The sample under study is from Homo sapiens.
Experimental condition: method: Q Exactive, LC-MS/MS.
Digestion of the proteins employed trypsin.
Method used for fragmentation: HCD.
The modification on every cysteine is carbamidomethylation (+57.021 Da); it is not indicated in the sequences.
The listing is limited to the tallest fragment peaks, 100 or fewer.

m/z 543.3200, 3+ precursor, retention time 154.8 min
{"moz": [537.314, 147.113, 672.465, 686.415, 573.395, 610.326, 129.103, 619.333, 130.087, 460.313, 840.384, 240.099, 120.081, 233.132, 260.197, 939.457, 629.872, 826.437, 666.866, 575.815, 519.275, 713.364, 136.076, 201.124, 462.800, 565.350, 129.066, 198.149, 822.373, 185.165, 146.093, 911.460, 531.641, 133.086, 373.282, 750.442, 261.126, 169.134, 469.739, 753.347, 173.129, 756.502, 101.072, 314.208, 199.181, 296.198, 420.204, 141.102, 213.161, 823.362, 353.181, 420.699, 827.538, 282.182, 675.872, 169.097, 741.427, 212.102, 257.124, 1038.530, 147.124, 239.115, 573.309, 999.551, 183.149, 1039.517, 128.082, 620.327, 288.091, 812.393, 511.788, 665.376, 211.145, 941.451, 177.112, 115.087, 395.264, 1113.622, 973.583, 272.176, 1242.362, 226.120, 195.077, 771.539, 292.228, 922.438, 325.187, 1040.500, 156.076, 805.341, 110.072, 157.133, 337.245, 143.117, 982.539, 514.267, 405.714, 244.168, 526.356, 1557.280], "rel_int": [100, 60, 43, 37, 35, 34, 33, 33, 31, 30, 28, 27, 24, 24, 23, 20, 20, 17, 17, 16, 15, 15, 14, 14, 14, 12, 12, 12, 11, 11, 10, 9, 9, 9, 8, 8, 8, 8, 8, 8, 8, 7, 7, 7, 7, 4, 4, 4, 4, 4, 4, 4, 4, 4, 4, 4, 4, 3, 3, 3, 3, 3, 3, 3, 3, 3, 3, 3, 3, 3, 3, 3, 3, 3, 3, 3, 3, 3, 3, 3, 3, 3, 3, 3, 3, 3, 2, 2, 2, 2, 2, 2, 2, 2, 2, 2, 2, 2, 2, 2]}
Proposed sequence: QQLERDSVVLSLLK, probability 99%
Mods: none | Elemental formula: C71H126N20O23 | Error: +4.7 ppm | Matched intensity: 64% | Protein match: Centromere/kinetochore protein zw10 homolog (ZW10, O43264) | Species: Homo sapiens | Residues the ladder does not order: D6-S7
Identified fragments:
- prec-H2O^3+, 537.314
- y1, 147.113
- y6, 672.465
- y12^2+, 686.415
- y5, 573.395
- y1-H2O, 129.103
- b11-H2O^2+, 619.333
- y1-NH3, 130.087
- y4, 460.313
- b7-NH3, 840.384
- b2-NH3, 240.099
- y2, 260.197
- b8-NH3, 939.457
- y11^2+, 629.872
- b10-H2O^2+, 575.815
- b9-H2O^2+, 519.275
- internal LS, 201.124
- y10^2+, 565.350
- internal VL-CO, 185.165
- y3, 373.282
- y13^2+, 750.442
- b8-H2O^2+, 469.739
- b6-NH3, 753.347
- internal LS-CO, 173.129
- a1, 101.072
- internal LSL, 314.208
- internal LSL-H2O, 296.198
- b7-H2O^2+, 420.204
- internal VL, 213.161
- b3-NH3, 353.181
- b7-NH3^2+, 420.699
- b12-H2O^2+, 675.872
- b13^2+, 741.427
- b2, 257.124
- b9-NH3, 1038.530
- b2-H2O, 239.115
- y9, 973.583
- y7, 771.539